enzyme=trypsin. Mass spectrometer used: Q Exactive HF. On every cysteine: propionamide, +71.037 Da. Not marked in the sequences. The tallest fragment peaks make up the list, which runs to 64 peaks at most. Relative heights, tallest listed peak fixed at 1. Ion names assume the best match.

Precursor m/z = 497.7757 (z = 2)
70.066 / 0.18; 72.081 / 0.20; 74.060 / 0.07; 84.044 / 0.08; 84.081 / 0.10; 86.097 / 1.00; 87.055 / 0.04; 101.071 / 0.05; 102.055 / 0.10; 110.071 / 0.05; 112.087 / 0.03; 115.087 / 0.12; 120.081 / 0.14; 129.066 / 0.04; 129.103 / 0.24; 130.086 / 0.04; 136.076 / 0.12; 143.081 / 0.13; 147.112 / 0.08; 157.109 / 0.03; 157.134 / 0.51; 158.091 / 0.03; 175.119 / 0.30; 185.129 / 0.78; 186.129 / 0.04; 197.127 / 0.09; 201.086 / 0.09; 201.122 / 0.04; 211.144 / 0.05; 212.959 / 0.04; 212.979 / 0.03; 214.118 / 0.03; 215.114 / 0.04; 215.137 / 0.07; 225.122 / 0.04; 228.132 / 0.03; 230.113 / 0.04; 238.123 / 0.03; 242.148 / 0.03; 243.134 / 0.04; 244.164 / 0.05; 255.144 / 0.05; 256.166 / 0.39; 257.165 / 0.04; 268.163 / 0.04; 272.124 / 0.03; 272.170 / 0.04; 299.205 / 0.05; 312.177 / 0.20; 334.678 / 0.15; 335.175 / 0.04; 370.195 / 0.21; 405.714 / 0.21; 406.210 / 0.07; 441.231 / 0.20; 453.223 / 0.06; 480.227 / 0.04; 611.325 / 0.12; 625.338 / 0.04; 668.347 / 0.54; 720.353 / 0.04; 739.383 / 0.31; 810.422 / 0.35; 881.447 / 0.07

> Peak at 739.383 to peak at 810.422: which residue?
Delta = 71.039; match: alanine (A) (residue mass 71.037).

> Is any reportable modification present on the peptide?
No reportable modification.

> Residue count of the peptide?
The peptide has 10 residues.

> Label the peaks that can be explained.
ion	m/z
y1	175.119
y2	312.177
y5	611.325
y6	668.347
y6 2+	334.678
y7	739.383
y7 2+	370.195
y8	810.422
y8 2+	405.714
y9 2+	441.231
b2	185.129
b3	256.166
y1-H2O	157.109
y1-NH3	158.091
a2	157.134
int(AG-CO)	101.071
int(AA-CO)	115.087
int(AG)	129.066
int(AA)	143.081
int(AAA)	214.118
int(LE-CO)	215.137
int(LE-H2O)	225.122
int(GGL)	228.132
int(LE)	243.134
imm. E-H2O	84.044
imm. L/I	86.097
imm. E	102.055
imm. H	110.071
imm. R-NH3	112.087

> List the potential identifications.
LAAAGGLEHR 99%

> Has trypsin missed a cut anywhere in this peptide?
No, none.

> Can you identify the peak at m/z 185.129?
The ion b2 gives the peak at m/z 185.129; it corresponds to the first 2 residues (LA), charge 1+.